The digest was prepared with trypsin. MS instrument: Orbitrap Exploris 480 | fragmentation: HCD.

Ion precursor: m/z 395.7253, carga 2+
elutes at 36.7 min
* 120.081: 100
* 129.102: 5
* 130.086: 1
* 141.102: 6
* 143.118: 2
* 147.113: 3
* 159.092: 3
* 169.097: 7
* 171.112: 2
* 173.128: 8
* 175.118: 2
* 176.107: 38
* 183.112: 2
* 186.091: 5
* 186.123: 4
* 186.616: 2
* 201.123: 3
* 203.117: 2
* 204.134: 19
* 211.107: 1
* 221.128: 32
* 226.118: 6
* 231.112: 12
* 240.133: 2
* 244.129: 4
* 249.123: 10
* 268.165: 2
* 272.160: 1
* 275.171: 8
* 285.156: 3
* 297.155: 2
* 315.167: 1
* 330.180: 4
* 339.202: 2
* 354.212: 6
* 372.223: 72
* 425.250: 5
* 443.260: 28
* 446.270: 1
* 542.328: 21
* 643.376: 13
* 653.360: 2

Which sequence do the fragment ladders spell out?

The precursor is at m/z 395.7253, its charge is 2+, and its neutral mass is 789.436 Da.

y ladder from the C-terminus, baseline water + proton = 19.018:
y1 147.113: +128.095 = K
y2 204.134: +57.021 = G
y3 275.171: +71.037 = A
y4 372.223: +97.052 = P
y5 443.260: +71.037 = A
y6 542.328: +99.068 = V
y7 643.376: +101.048 = T
From the final y ion to the full peptide (MH+): 147.07 = F

The sequence assigned to this spectrum is FTVAPAGK, and its computed mass is 789.438 Da.

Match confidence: 0.99
Marked peaks: 120.081 is immonium F, 129.102 is y1-H2O, 130.086 is y1-NH3, 141.102 is internal AP-CO, 143.118 is internal VA-CO, 147.113 is y1, 169.097 is internal AP, 171.112 is internal VA, 173.128 is internal TV-CO, 183.112 is internal TV-H2O, 186.123 is y2-H2O, 186.616 is y4^2, 201.123 is internal TV, 204.134 is y2, 221.128 is a2, 226.118 is internal PAG, 231.112 is b2-H2O, 240.133 is internal APA, 249.123 is b2, 268.165 is internal VAP, 272.160 is internal TVA, 275.171 is y3, 297.155 is internal APAG, 330.180 is b3-H2O, 339.202 is internal VAPA, 354.212 is y4-H2O, 372.223 is y4, 443.260 is y5, 542.328 is y6, 643.376 is y7